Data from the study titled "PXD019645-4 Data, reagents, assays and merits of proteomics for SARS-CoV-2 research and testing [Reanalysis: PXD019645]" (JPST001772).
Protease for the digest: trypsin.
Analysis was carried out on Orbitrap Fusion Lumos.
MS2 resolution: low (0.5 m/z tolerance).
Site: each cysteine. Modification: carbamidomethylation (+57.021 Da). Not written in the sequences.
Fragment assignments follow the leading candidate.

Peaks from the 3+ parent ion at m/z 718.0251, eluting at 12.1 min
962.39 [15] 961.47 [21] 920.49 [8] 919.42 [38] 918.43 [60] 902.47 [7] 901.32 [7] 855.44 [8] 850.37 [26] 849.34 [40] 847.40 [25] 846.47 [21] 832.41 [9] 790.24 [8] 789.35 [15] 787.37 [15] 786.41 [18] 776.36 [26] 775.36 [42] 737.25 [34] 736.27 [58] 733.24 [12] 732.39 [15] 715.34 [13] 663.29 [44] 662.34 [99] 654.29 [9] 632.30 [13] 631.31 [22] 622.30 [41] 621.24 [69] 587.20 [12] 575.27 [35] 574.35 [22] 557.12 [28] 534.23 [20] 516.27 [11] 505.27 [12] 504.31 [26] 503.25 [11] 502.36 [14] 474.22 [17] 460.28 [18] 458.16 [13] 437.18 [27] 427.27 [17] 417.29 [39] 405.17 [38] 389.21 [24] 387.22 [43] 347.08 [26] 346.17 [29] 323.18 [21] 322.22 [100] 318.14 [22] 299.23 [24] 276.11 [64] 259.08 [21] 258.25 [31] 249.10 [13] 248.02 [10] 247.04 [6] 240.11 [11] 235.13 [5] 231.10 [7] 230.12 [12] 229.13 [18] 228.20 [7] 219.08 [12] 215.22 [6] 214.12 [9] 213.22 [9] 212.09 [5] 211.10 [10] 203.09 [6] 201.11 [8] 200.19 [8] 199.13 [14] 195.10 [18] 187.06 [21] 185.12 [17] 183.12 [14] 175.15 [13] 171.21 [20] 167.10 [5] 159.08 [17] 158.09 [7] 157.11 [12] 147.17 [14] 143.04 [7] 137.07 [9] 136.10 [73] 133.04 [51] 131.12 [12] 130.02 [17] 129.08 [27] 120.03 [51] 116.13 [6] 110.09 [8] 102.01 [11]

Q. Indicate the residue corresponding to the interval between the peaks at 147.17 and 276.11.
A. Delta = 128.94; match: glutamate (E) (residue mass 129.04).

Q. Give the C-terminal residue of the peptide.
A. K, that is, lysine.

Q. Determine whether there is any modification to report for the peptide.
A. No reportable modification.

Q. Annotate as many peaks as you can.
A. [(147.17, "y1"), (276.11, "y2"), (405.17, "y3"), (203.09, "y3++"), (504.31, "y4"), (575.27, "y5"), (662.34, "y6"), (775.36, "y7"), (846.47, "y8"), (961.47, "y9"), (299.23, "b3"), (427.27, "b4"), (574.35, "b5"), (631.31, "b6"), (732.39, "b7"), (918.43, "b9"), (516.27, "b10++"), (129.08, "y1-H2O"), (183.12, "b2-NH3"), (715.34, "b7-NH3"), (901.32, "b9-NH3"), (789.35, "b8 or b15++"), (120.03, "F immonium"), (663.29, "y6 M+1"), (776.36, "y7 M+1"), (919.42, "b9 M+1"), (962.39, "y9 M+1")]

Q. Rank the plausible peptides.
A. KAVQFGTGELCDAISAVEEK (confidence 99%)

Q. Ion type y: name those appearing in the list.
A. y1, y2, y3, y4, y5, y6, y7, y8 and y9.